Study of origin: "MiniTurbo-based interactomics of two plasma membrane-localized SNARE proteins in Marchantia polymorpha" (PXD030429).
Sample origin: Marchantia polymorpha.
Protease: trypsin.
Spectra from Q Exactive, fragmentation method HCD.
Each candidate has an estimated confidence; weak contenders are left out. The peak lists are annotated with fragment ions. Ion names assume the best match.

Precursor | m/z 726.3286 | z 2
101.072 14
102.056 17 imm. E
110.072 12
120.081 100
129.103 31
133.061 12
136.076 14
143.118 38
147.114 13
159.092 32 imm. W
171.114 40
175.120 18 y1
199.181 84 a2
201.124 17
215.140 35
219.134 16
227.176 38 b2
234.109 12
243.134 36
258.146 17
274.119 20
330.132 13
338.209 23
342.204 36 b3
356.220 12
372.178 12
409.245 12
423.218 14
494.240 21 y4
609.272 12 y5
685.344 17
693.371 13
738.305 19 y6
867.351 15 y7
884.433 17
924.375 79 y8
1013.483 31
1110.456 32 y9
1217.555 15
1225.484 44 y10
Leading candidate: LLDWGEEDTMSR
Probability: 0.99
Also possible: none close
Molecular formula: C61H94N16O23S
Calculated mass: 1450.6398 Da
Precursor error: +1.9 ppm
Bonds covered: 8 of 11
Protein's organism: Marchantia polymorpha
Observed mass: 1450.643 Da